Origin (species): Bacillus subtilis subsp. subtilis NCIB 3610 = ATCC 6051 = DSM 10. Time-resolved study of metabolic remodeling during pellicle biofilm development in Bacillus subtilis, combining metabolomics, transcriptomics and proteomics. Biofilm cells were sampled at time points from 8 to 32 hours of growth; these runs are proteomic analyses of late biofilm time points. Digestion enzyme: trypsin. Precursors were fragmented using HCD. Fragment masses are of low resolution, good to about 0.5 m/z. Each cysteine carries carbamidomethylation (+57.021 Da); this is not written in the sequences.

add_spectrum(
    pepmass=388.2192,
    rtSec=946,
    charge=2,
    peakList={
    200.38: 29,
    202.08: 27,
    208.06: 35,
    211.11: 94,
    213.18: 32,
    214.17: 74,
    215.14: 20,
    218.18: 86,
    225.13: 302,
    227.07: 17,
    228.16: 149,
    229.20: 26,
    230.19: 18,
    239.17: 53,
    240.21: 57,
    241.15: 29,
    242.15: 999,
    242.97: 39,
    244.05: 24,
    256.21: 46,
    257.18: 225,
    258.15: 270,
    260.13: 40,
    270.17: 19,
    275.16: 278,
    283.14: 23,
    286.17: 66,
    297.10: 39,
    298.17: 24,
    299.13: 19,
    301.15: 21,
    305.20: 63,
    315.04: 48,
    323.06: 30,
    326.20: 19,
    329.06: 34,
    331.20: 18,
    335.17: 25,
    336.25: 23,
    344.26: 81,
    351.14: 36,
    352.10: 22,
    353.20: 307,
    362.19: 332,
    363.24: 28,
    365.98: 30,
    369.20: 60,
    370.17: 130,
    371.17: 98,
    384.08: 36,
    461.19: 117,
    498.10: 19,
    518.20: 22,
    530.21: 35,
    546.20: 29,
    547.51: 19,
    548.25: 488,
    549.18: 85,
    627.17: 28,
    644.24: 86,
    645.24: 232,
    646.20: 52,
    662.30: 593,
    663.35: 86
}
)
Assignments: b2-NH3 at 211.11; y2 at 218.18; b2 at 228.16; b3-H2O at 297.10; y3 at 305.20; y4-H2O at 344.26; y4 at 362.19; y4+i at 363.24; y5 at 461.19; y6 at 548.25; y6+i at 549.18; y7-H2O at 644.24; y7-NH3 at 645.24; y7-NH3+i at 646.20; y7 at 662.30; y7+i at 663.35
Proposed sequence: INSVGSAK
Probability: 0.99
Other candidates: none
Chemical formula: C32H58N10O12
Cleavages seen: 6 of 7
Order taken from the database: A7-K8